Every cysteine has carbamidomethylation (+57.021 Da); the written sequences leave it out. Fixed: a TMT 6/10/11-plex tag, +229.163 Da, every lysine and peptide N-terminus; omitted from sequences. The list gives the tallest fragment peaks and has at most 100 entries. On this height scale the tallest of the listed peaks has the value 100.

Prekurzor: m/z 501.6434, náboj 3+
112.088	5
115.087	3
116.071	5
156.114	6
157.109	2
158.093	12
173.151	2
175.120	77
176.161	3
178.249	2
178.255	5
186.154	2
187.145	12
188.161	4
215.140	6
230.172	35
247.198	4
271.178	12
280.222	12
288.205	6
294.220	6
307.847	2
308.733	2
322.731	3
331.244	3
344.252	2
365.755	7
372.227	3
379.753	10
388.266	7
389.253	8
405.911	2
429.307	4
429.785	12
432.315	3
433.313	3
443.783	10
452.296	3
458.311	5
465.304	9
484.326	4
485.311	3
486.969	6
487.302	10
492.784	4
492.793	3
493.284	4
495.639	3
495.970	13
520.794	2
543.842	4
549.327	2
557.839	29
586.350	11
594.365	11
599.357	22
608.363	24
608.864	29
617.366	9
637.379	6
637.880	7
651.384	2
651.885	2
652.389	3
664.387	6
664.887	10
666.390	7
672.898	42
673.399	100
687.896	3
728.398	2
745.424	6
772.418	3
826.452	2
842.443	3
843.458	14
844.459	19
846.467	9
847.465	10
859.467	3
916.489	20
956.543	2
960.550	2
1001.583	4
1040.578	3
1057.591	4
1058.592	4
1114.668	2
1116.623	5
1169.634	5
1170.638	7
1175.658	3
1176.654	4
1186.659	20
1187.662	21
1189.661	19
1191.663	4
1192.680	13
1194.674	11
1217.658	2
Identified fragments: y1 +R at 175.120, y2 +I at 288.205, y3 +T at 389.253, y5 +DL at 617.366, y6 +Q at 745.424, y7 +N at 859.467, y8 +G at 916.489, b1^2 +K at 294.220, b2^2 +G at 322.731, b3^2 +N at 379.753, b4^2 +Q at 443.783, b5 +D at 1001.583, b6 +L at 1114.668, b6^2 at 557.839, b7^2 +T at 608.363, y1-H2O at 157.109, y1-NH3 at 158.093, y2-NH3 at 271.178, y3-NH3 at 372.227, y4-H2O at 484.326, y4-NH3 at 485.311, y5-H2O at 599.357, y6-NH3 at 728.398, y7-NH3 at 842.443, b5-NH3^2 at 492.784, b6-NH3^2 at 549.327, parent-H2O^3 at 495.639, parent-NH3^3 at 495.970, immonium R-NH3 at 112.088, cleaved tag at 230.172, b5-NH3^2 iso1 at 493.284, b7^2 iso1 at 608.864
Peptide: KGNQDLTIR (almost certain, 99%)
Mods: only the fixed ones
Elemental formula: C59[13C]8H117N17[15N]2O19
Theoretical neutral mass: 1501.8982 Da
Share of listed intensity explained: 40%
Cleavages seen: 8 of 8
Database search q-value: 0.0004
Protein's organism: Desulfitobacterium hafniense
Order not fixed by the main ion series: none

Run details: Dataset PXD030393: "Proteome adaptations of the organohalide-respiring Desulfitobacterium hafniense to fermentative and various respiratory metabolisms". Sample: Desulfitobacterium hafniense DCB-2. Sample conditions: strain: DCB-2; material: cells; extract: OFF-Gel peptide fraction; fraction: 12. Protease used: trypsin. Setup: Orbitrap Fusion Lumos, HCD.